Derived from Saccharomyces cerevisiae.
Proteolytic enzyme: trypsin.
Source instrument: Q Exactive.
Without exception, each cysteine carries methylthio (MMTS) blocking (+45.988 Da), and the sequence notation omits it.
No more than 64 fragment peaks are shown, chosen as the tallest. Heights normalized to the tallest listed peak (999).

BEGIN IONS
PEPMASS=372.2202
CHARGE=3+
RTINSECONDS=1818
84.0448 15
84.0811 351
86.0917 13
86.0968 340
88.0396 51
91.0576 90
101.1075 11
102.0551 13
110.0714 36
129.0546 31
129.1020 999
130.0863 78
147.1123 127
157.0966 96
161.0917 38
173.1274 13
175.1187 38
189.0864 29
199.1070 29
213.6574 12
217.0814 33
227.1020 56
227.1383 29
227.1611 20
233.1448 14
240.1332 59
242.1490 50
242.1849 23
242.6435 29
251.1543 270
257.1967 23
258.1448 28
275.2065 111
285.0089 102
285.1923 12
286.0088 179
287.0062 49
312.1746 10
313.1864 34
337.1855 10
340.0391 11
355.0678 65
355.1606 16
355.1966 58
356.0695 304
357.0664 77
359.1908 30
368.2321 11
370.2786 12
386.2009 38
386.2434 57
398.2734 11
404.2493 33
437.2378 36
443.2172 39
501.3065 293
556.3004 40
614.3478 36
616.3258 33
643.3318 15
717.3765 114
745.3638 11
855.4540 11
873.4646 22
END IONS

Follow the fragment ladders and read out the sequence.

For precursor m/z 372.2202 and charge 3+: neutral mass 1113.639 Da.

The y ions, taken from the C-terminus, build up from water plus a proton (19.018):
y1 147.1123: +128.0945 = K
y2 275.2065: +128.0942 = K
y3 404.2493: +129.0428 = E
y4 501.3065: +97.0572 = P
y5 616.3258: +115.0193 = D
y6 717.3765: +101.0507 = T
y ion 873.4646: +156.0881 = possibly R, or G + V (order not shown)
Subtract the last y ion from the whole peptide (MH+): 241.18 = possibly K + L/I (order not shown)

b ladder, read from the N-terminal end, beginning with a proton (1.007):
b2 242.1849: +241.1776 = possibly K + L/I (order not shown)
b ion 398.2734: +156.0885 = possibly R, or G + V (order not shown)
b ion 614.3478: +216.0744 = possibly D + T, or E + S (order not shown)

The steps fix <241.1776><156.0885>TDPEKK, where a mass stands for residues that they leave open.

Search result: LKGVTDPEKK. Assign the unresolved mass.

LK accounts for the 241.1776 gap (calc. 241.179).
GV accounts for the 156.0885 gap (calc. 156.090).
Calculated mass 1113.639 Da; observed 1113.639 Da.

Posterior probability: 0.99
Identified fragments:
* 84.0448 = imm(E-H2O)
* 84.0811 = imm(K-NH3)
* 86.0968 = imm(L/I)
* 88.0396 = imm(D)
* 101.1075 = imm(K)
* 102.0551 = imm(E)
* 129.1020 = y1-H2O
* 130.0863 = y1-NH3
* 147.1123 = y1
* 240.1332 = int. GVT-H2O
* 242.1490 = y4-H2O²⁺
* 242.1849 = b2
* 242.6435 = y4-NH3²⁺
* 251.1543 = y4²⁺
* 257.1967 = y2-H2O
* 258.1448 = int. GVT
* 275.2065 = y2
* 285.1923 = int. KGV
* 337.1855 = int. PEK-H2O
* 355.1966 = int. PEK
* 359.1908 = y6²⁺
* 370.2786 = a4
* 398.2734 = b4
* 404.2493 = y3
* 437.2378 = y8²⁺
* 501.3065 = y4
* 614.3478 = b6
* 616.3258 = y5
* 717.3765 = y6
* 855.4540 = y8-H2O
* 873.4646 = y8